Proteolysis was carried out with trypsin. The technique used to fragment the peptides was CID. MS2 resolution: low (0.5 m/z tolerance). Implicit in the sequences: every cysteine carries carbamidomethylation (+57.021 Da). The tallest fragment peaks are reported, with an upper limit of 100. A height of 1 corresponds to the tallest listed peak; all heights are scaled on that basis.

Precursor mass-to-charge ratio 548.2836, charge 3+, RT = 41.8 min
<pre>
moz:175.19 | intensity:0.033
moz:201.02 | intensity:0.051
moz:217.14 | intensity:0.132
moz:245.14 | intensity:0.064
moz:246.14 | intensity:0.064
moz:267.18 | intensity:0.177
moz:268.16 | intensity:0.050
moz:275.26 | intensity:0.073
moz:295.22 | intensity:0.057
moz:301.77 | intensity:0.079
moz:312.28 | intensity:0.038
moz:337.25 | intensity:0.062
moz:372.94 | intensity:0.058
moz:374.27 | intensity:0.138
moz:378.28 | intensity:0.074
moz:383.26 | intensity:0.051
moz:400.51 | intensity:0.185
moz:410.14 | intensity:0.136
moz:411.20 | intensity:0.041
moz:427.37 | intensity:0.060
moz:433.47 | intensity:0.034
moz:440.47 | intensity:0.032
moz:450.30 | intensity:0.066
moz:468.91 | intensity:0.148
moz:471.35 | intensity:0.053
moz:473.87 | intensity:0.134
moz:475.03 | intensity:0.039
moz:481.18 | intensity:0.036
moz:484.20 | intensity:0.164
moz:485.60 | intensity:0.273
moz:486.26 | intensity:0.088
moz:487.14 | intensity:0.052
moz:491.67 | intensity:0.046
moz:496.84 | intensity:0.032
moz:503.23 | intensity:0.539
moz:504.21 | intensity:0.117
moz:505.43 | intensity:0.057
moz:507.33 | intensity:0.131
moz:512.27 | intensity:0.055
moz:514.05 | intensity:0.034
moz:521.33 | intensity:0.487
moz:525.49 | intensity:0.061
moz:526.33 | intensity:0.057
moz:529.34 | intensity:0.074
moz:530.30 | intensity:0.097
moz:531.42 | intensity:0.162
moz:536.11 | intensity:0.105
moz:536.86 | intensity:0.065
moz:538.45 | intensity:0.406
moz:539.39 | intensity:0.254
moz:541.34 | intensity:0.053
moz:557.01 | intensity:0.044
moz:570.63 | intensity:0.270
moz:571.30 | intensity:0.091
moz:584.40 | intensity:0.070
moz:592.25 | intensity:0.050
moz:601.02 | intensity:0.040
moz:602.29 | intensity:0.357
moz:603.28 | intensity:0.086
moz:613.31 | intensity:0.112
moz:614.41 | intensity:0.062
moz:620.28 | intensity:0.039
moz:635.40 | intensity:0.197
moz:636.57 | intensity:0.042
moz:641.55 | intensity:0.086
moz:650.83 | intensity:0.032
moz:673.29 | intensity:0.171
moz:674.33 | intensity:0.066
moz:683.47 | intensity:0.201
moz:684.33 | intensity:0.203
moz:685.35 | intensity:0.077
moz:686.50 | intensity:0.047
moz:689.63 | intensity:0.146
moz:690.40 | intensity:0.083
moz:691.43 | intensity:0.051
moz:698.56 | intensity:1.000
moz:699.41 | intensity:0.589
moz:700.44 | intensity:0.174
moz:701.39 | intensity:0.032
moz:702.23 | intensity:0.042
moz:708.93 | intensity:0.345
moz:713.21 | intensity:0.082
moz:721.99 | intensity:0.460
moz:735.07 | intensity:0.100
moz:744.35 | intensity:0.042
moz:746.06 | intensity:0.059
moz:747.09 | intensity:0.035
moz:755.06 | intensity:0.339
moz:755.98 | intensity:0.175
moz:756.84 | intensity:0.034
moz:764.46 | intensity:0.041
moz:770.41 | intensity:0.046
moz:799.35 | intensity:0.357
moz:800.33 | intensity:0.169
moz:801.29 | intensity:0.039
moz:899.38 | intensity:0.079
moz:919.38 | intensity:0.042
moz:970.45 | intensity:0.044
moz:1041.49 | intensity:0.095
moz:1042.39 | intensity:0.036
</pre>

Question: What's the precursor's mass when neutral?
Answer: 1641.829 Da, calculated as (m/z − 1.00728) × 3.

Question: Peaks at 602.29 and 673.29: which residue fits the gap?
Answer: The match is alanine (A): gap 71.00, residue mass 71.04.

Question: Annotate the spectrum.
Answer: 175.19: y1, 374.27: y3, 503.23: y4, 602.29: y5, 673.29: y6, 744.35: y7, 530.30: y10++, 650.83: y12++, 721.99: y14++, 201.02: b2, 471.35: b5, 713.21: b7, 770.41: b8, 899.38: b9, 450.30: b9++, 970.45: b10, 485.60: b10++, 1041.49: b11, 521.33: b11++, 570.63: b12++, 635.40: b13++, 735.07: b15++, 504.21: y4 13C, 603.28: y5 13C, 674.33: y6 13C, 1042.39: b11 13C

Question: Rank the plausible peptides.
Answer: AEAAKIEGEAAVEQAR 99%

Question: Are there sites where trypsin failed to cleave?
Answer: The sequence shows 1: after K5.

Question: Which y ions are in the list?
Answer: y1, y3, y4, y5, y6, y7, y10, y12 and y14.